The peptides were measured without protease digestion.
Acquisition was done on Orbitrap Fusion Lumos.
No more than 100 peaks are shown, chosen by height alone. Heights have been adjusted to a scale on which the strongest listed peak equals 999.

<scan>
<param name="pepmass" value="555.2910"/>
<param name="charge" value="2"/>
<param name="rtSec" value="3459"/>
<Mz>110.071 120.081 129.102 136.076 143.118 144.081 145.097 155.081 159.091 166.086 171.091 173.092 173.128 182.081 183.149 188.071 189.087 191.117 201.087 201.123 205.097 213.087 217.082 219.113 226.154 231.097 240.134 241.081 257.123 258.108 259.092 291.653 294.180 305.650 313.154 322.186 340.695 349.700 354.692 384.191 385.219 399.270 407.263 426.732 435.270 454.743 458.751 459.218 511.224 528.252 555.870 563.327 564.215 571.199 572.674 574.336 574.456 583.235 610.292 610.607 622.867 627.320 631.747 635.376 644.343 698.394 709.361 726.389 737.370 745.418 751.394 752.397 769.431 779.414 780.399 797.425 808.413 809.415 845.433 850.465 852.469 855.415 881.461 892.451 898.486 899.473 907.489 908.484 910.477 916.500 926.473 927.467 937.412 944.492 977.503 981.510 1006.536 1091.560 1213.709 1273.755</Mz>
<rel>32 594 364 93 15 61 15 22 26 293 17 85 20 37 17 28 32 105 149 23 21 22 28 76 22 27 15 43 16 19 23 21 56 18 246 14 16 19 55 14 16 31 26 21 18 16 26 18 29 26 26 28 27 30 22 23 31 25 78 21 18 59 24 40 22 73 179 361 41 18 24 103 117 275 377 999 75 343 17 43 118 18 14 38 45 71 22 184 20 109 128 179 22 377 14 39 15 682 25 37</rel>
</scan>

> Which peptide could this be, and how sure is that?
QENRVVAFF
Confidence: secure

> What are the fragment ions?
797.425: b7
120.081: imm(F)
780.399: b7-17
944.492: b8
726.389: b6
166.086: y1
779.414: b7-18
313.154: y2
709.361: b6-17
927.467: b8-17
852.469: y7
769.431: a7
916.500: a8
191.117: internal AF-28
610.292: b5-17
219.113: internal AF
698.394: a6
627.320: b5
354.692: b6-18(2+)
241.081: b2-17
981.510: y8
511.224: b4-17
528.252: b4
258.108: b2
305.650: b5-17(2+)
384.191: y3
Further peaks fit a co-eluting peptide: AEVGGMQLRF (2+), giving b2 201.087, y2 322.186, y3 435.270, y4 563.327, y6 751.394, y7 808.413